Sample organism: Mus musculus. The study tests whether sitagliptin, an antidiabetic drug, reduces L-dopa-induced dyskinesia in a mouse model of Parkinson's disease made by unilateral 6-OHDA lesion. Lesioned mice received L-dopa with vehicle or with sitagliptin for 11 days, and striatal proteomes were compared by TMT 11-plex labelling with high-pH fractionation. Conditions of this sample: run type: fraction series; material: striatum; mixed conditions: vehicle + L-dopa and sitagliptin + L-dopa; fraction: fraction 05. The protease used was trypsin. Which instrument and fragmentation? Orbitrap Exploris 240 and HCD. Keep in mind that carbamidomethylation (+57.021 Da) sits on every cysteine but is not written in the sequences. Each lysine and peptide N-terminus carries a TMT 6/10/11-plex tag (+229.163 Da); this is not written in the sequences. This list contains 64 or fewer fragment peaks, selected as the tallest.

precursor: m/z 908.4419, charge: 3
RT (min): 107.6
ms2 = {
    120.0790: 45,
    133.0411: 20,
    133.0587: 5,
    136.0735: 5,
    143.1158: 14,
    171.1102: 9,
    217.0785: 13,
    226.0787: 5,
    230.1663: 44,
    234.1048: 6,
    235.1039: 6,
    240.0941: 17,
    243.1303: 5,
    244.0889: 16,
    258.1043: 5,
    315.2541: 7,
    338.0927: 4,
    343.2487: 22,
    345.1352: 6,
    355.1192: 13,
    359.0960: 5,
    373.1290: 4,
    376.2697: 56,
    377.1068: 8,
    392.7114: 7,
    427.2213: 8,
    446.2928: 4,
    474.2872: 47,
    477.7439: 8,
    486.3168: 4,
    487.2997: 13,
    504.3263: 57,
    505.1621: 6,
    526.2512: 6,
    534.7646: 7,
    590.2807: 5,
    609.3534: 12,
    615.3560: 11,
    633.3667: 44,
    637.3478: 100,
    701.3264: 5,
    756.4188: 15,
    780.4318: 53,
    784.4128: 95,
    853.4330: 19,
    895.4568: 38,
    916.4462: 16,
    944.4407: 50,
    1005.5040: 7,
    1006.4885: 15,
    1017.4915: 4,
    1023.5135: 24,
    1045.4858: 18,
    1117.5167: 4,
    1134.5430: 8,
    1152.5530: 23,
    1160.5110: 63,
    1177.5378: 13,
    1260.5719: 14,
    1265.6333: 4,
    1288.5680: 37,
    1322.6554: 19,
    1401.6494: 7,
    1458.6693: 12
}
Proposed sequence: LMYFCTDQLGLEQDFEQK - 99%
Chemical formula: C116[13C]8H189N25[15N]2O37S2
Precursor error: -12.8 ppm
Share of listed intensity explained: 91%
Cleavages seen: 17 of 17
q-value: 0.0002
Protein match: Rho GTPase-activating protein 35 (Arhgap35, Q91YM2)
Residues: 131-148
Observed mass: 2722.304 Da
Stretches of unproven order: none
Annotated peaks: 120.0790 = imm F; 133.0411 = imm C(cam); 136.0735 = imm Y; 143.1158 = int(LG-CO); 171.1102 = int(LG); 217.0785 = int(TD); 230.1663 = whole tag; 240.0941 = int(EQ-H2O); 243.1303 = int(LE); 244.0889 = int(DQ); 258.1043 = int(EQ); 315.2541 = a1; 343.2487 = b1; 345.1352 = int(TDQ); 355.1192 = int(EQD-H2O); 359.0960 = int(CTD-H2O); 373.1290 = int(EQD); 376.2697 = y1; 377.1068 = int(CTD); 446.2928 = a2; 474.2872 = b2; 486.3168 = y2-H2O; 487.2997 = y2-NH3; 504.3263 = y2; 505.1621 = int(CTDQ); 609.3534 = a3; 615.3560 = y3-H2O; 633.3667 = y3; 637.3478 = b3; 756.4188 = a4; 780.4318 = y4; 784.4128 = b4; 895.4568 = y5; 916.4462 = a5; 944.4407 = b5; 1005.5040 = y6-H2O; 1006.4885 = y6-NH3; 1017.4915 = a6; 1023.5135 = y6; 1045.4858 = b6; 1134.5430 = y7-H2O; 1152.5530 = y7; 1160.5110 = b7; 1260.5719 = a8; 1265.6333 = y8; 1288.5680 = b8; 1322.6554 = y9; 1401.6494 = b9; 1458.6693 = b10